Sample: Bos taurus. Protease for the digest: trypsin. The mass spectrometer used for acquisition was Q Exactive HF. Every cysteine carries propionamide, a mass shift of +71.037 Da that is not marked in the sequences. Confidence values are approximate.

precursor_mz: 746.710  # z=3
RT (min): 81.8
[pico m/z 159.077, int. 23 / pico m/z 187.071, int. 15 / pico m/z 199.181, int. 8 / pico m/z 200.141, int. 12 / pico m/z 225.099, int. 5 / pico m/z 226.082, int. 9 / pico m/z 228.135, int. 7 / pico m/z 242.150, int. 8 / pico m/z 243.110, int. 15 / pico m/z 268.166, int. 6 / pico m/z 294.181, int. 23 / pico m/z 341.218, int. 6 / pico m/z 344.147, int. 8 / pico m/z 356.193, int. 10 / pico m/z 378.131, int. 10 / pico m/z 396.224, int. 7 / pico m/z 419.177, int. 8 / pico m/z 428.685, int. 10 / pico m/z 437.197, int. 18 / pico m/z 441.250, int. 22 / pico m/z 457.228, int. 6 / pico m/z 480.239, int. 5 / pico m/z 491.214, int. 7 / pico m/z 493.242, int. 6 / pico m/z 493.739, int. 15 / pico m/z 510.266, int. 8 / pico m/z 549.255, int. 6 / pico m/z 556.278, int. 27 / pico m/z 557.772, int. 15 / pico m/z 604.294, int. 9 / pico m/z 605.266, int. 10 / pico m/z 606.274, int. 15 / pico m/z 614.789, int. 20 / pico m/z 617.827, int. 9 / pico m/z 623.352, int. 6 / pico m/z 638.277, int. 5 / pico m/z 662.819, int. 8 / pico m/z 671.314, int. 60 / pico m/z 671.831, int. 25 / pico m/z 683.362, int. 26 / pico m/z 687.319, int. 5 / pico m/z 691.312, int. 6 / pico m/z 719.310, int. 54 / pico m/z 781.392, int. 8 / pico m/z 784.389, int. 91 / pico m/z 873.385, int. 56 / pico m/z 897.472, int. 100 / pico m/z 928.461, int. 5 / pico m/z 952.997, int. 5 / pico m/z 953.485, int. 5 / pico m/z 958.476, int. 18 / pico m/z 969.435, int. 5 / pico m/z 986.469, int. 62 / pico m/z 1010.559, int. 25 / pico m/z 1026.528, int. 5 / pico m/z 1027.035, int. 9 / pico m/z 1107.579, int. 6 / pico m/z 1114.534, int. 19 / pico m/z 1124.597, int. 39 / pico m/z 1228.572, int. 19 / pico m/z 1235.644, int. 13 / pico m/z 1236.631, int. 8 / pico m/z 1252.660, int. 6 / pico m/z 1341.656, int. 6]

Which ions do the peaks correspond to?
159.077: a2
187.071: b2
200.141: int(NL-CO)
228.135: int(NL)
242.150: int(LQ)
243.110: int(QN)
268.166: int(PGL)
294.181: y2
341.218: int(NLL)
344.147: int(LDD)
356.193: int(LQN)
378.131: int(DDF)
396.224: int(PGLQ)
428.685: b8-NH3^2
437.197: b8^2
441.250: y3
457.228: int(LLDD)
491.214: int(LDDF)
493.739: b9^2
510.266: int(PGLQN)
549.255: b10-NH3^2
556.278: y4
557.772: b10^2
605.266: b5
606.274: b11-NH3^2
614.789: b11^2
617.827: y10-H2O^2
623.352: int(PGLQNL)
662.819: b12-NH3^2
691.312: a6
719.310: b6
784.389: y6
873.385: b8
897.472: y7
952.997: y16^2
958.476: a9
969.435: b9-NH3
986.469: b9
1010.559: y8
1026.528: y17^2
1027.035: y17^2 isotope
1107.579: y9-NH3
1114.534: b10
1124.597: y9
1228.572: b11
1252.660: y10
1341.656: b12

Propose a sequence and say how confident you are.
DAFDRNPGLQNLLLDDFFK (very strong, 99%)

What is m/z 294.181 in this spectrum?
The peak at m/z 294.181 belongs to y2, i.e. the last 2 residues (FK), charge 1+.

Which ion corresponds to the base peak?
Peak at m/z 897.472, assigned y7: the last 7 residues (LLDDFFK), charge 1+.